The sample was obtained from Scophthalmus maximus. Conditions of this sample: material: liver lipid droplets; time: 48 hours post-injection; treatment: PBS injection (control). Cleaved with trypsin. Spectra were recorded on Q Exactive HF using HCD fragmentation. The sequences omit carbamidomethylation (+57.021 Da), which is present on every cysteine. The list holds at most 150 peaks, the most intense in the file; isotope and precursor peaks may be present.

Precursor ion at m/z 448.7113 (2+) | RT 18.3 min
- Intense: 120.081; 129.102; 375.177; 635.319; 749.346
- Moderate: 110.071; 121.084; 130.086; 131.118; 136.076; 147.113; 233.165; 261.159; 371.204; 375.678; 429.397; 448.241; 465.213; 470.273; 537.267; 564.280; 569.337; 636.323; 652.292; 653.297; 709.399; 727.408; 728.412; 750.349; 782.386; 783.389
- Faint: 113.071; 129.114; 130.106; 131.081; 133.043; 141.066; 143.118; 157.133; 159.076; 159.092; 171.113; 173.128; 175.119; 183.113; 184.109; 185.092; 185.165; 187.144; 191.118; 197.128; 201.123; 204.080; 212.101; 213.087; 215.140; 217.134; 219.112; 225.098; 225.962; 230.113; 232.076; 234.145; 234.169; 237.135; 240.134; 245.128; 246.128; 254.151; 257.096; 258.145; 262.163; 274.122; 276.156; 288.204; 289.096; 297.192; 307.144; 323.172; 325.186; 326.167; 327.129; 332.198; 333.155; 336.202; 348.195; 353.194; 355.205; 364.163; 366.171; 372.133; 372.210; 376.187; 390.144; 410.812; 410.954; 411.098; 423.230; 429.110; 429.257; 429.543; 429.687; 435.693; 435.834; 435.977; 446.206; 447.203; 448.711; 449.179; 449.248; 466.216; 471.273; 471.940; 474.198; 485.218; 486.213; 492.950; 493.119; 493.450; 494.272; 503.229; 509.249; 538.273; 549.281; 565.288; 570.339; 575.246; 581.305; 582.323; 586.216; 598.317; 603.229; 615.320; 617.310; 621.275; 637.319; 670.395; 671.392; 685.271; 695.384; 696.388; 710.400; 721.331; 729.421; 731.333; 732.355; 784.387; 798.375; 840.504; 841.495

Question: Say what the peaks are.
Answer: 147.113 = y1 +K, 276.156 = y2 +E, 537.267 = y4 +NF, 652.292 = y5 +D, 749.346 = y6 +P, 375.177 = y6²⁺, 245.128 = b2 +FP, 474.198 = b4 +DN, 129.102 = y1-H2O, 130.086 = y1-NH3, 258.145 = y2-H2O, 731.333 = y6-H2O, 366.171 = y6-H2O²⁺, 217.134 = a2, 446.206 = a4, 448.711 = precursor²⁺, 185.092 = int(PD-CO), 213.087 = int(PD), 327.129 = int(PDN), 120.081 = immonium F, 121.084 = immonium F iso1, 130.106 = y1-H2O iso1, 375.678 = y6²⁺ iso1, 538.273 = y4 iso1, 653.297 = y5 iso1, 750.349 = y6 iso1

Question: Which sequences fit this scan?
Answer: FPDNFEK [99%]
Probable second peptide in the scan: LCAGTIGTVVHSK (3+, m/z 448.24): 234.145 = y2, 274.122 = b2, 371.204 = y3, 470.273 = y4, 503.229 = b5, 569.337 = y5, 727.408 = y7